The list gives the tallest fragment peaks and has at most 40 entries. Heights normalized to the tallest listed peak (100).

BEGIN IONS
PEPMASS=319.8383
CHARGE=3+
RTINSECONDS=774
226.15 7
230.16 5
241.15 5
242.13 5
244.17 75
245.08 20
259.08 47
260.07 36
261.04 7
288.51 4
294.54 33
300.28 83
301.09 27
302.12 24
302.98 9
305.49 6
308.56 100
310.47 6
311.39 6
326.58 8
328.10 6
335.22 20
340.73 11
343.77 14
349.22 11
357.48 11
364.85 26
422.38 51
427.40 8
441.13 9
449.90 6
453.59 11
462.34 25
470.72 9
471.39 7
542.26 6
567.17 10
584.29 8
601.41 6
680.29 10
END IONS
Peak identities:
244.17,y2
471.39,y4
364.85,y6++
422.38,y7++
230.16,b2
601.41,b5
226.15,y2-H2O
357.48,y3 or b6++
Proposed peptides:
- NDKENIPK - 0.99
Calculated monoisotopic mass: 956.4927 Da
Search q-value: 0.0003
Measured neutral mass: 956.493 Da
Order taken from the database: K3-E4, P7-K8

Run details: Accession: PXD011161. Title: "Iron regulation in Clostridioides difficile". Derived from Clostridioides difficile 050-P50-2011. Cells lysed by sonication in urea/thiourea/CHAPS buffer, acetone precipitation, SDS-PAGE with lanes cut into 10 slices, in-gel trypsin digestion; nanoLC (self-packed C18, 80 min acetic acid/acetonitrile gradient) on an Orbitrap Elite. Sample conditions: material: cells (cytoplasmic proteome); genotype: wild type; treatment: high iron; dose: 15 µM iron; time: exponential growth phase; medium: Clostridium difficile minimal medium (CDMM). The peptides come from proteins digested with trypsin. Precursors were fragmented using CID; instrument: LTQ Orbitrap Elite. Expect fragment mass errors of up to 0.5 m/z.